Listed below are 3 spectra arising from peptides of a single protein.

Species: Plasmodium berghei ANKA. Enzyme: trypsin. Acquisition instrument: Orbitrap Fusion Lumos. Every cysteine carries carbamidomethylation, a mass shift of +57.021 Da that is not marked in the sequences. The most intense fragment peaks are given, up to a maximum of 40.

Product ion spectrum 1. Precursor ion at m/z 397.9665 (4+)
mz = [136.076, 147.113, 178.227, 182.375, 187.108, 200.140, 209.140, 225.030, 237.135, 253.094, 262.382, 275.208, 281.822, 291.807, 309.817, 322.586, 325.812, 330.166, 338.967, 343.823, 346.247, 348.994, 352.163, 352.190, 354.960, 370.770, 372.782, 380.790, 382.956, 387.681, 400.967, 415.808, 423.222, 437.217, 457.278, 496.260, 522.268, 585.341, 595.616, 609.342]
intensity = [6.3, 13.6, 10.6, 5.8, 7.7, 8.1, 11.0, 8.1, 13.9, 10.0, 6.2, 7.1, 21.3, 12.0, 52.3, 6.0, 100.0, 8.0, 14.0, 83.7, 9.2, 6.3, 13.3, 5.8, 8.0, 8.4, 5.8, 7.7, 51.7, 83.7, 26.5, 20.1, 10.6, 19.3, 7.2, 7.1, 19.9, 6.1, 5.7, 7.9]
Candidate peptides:
* HVDAVHDVIEQAKK, near certain
Peak annotations:
147.113 y1
209.140 a2
237.135 b2
275.208 y2
330.166 b6++
346.247 y3
352.163 b3
387.681 b7++
437.217 b8++
457.278 y4-NH3
522.268 b5
585.341 y5-H2O

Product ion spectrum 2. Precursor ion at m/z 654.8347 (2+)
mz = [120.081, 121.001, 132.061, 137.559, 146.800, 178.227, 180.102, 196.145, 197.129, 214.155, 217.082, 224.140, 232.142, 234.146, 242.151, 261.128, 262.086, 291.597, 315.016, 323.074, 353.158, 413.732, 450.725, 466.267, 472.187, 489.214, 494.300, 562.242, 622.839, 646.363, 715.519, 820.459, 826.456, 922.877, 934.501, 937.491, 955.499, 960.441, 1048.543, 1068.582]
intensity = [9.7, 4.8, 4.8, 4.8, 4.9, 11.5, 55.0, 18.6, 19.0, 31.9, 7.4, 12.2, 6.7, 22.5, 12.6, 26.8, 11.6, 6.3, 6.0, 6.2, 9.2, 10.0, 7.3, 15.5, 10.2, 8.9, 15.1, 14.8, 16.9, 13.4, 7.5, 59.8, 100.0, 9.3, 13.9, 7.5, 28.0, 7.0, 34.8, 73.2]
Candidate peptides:
* IM[Oxidation]NNPTQFLSK, near certain
Peak annotations:
120.081 imm(F)
197.129 b2-CH4SO
234.146 y2
261.128 b2
472.187 b4-NH3
489.214 b4
494.300 y4
622.839 precursor-CH4SO++
820.459 y7
934.501 y8
1048.543 y9

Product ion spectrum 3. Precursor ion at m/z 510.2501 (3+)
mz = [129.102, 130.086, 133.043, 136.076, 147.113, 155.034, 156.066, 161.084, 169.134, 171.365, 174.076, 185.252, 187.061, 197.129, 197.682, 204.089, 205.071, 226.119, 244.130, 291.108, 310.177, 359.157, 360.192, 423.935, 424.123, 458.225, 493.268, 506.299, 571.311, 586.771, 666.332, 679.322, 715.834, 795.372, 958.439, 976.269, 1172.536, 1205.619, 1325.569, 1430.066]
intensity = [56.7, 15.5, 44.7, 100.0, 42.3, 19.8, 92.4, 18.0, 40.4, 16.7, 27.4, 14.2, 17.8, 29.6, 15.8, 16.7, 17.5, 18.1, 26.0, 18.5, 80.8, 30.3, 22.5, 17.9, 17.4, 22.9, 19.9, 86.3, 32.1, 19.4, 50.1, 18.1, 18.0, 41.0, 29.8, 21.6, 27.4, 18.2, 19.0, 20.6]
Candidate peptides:
* IDKDVYECPVYK, near certain
Peak annotations:
129.102 y1-H2O
130.086 y1-NH3
133.043 imm(C(cam))
136.076 imm(Y)
147.113 y1
169.134 int PV-CO
197.129 int PV
244.130 int DK
310.177 y2
359.157 int DKD
360.192 int PVY
458.225 int DKDV
506.299 y4
571.311 b5
586.771 y9++
666.332 y5
795.372 y6
958.439 y7
1172.536 y9

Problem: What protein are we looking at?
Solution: Dynein heavy chain, putative (PBANKA_0507300, A0A509AIQ6).